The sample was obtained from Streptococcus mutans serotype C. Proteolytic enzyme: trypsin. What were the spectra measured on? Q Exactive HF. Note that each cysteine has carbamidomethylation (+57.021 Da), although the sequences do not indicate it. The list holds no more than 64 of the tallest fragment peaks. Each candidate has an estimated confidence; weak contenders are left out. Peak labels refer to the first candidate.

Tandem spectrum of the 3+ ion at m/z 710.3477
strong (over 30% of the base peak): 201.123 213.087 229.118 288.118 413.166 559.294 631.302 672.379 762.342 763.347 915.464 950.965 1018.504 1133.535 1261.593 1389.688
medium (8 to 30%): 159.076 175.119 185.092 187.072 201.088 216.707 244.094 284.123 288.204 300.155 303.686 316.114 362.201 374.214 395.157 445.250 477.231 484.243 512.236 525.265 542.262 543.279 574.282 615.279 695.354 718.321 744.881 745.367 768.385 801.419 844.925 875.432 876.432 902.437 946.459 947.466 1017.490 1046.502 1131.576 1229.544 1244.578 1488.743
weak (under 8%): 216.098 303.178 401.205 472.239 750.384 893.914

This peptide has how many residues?
Its length is 19 residues.

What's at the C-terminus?
Residue: arginine (R).

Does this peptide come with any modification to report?
No, none to report.

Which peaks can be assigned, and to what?
175.119 y1 +R | 303.178 y2 +Q | 374.214 y3 +A | 445.250 y4 +A | 559.294 y5 +N | 672.379 y6 +I | 801.419 y7 +E | 915.464 y8 +N | 1046.502 y9 +M | 1133.535 y10 +S | 1261.593 y11 +Q | 631.302 y11^2 | 1389.688 y12 +K | 695.354 y12^2 | 1488.743 y13 +V | 744.881 y13^2 | 844.925 y15^2 +AE | 902.437 y16^2 +D | 950.965 y17^2 +P | 229.118 b2 +VE | 512.236 b5 +PDA | 542.262 b10^2 | 1244.578 y11-17 | 893.914 y16-17^2 | 201.123 a2 | 484.243 a5 | 159.076 internal DA-28 | 185.092 internal PD-28 | 187.072 internal DA | 201.088 internal AE | 213.087 internal PD | 216.098 internal QS | 244.094 internal NE | 284.123 internal PDA | 300.155 internal AEV | 316.114 internal DAE | 413.166 internal EPDA

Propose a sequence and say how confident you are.
1) VEPDAEVKQSMNEINAAQR (prob. 99%)

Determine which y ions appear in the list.
y1, y2, y3, y4, y5, y6, y7, y8, y9, y10, y11, y12, y13, y15, y16 and y17.

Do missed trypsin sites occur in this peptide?
The sequence shows 1: after K8.

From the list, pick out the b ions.
b2, b5 and b10.